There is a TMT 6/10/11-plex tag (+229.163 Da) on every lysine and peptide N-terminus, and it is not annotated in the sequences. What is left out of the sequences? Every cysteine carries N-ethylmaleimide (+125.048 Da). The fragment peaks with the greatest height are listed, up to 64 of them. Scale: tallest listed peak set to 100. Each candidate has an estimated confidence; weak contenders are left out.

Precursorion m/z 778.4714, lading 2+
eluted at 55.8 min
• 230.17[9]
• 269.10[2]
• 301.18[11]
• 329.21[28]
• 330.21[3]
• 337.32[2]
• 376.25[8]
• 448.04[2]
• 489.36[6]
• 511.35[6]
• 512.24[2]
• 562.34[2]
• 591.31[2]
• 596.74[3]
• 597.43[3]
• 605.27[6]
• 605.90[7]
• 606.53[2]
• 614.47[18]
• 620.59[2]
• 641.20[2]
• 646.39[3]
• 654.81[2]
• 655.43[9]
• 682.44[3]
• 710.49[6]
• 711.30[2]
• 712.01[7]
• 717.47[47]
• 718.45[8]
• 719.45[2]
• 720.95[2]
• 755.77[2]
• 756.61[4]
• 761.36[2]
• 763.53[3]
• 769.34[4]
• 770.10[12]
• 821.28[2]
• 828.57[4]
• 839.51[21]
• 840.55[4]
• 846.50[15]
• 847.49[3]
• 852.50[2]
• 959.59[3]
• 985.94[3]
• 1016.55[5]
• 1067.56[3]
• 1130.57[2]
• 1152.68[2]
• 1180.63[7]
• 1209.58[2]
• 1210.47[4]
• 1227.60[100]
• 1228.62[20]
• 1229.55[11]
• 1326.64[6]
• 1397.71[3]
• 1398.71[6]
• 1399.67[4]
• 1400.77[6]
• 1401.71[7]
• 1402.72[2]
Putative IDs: {"VPNGIEPMLK": "99%"}
Mods: only the fixed ones; Elemental formula: C65[13C]8H124N14[15N]2O18S; Theoretical neutral mass: 1554.9209 Da; Error: +4.7 ppm; Cleavages seen: 8 of 9; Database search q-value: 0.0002; Source protein: Cullin-5 (Cul5, Q9D5V5); Protein positions: 303-312
Peak identities:
376.25	y1
489.36	y2
717.47	y4
846.50	y5
959.59	y6
1016.55	y7
1130.57	y8
1227.60	y9
614.47	y9^2
329.21	b1
597.43	b4
710.49	b5
839.51	b6
1067.56	b8
1180.63	b9
828.57	y5-H2O
301.18	a1
682.44	a5
711.30	b5 iso1
718.45	y4 iso1
840.55	b6 iso1
847.49	y5 iso1
1228.62	y9 iso1

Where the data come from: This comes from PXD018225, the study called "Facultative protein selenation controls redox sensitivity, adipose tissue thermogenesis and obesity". The sample was sourced from Mus musculus. The digesting enzyme was trypsin. Instrument = LTQ Orbitrap Velos; fragmentation = CID. Low-resolution MS/MS; allow 0.5 m/z on fragment masses.